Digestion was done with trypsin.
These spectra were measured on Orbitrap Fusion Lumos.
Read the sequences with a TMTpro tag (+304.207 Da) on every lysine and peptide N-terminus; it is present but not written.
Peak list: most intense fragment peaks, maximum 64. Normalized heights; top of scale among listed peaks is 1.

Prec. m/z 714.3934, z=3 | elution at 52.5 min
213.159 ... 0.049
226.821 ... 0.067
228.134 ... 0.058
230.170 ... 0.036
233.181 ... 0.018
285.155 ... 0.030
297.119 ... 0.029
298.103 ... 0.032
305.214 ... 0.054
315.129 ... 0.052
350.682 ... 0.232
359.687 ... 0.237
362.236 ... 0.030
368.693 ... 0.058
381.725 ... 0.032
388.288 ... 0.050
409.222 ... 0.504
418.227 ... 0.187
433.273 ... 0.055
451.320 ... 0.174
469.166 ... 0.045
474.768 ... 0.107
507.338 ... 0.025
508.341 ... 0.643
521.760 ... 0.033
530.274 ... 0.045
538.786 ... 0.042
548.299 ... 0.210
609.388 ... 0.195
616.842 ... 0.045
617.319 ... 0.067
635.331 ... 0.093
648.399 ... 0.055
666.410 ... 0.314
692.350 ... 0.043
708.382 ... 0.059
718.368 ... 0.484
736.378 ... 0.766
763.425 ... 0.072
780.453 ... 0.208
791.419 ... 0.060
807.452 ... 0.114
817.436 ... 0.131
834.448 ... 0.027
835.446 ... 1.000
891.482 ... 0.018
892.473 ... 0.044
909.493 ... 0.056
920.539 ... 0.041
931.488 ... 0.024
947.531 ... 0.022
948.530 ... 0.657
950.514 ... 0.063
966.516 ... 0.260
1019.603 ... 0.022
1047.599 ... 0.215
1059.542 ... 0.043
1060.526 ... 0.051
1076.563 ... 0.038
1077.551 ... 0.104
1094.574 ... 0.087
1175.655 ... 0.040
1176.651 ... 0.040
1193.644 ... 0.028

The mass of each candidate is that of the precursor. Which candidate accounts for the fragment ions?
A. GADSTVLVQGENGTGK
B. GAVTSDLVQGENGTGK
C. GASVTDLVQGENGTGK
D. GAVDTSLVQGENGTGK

Answer: A, GADSTVLVQGENGTGK. Matches among the b and y ions: 18 for A, 15 for B, 15 for C and 15 for D.

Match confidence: 0.99
Interpreted peaks:
  451.320 y1
  508.341 y2
  609.388 y3
  666.410 y4
  780.453 y5
  909.493 y6
  966.516 y7
  1094.574 y8
  1193.644 y9
  362.236 b1
  433.273 b2
  548.299 b3
  635.331 b4
  736.378 b5
  835.446 b6
  948.530 b7
  1047.599 b8
  1175.655 b9
  648.399 y4-H2O
  763.425 y5-NH3
  381.725 y5-H2O 2+
  891.482 y6-H2O
  892.473 y6-NH3
  1076.563 y8-H2O
  1077.551 y8-NH3
  538.786 y8-H2O 2+
  617.319 b4-H2O
  718.368 b5-H2O
  817.436 b6-H2O
  708.382 a5
  807.452 a6
  920.539 a7
  1019.603 a8
  213.159 internal VL
  228.134 internal VQ
  285.155 internal VQG
  297.119 internal QGE-H2O
  315.129 internal QGE
  305.214 intact tag
  1176.651 b9 isotope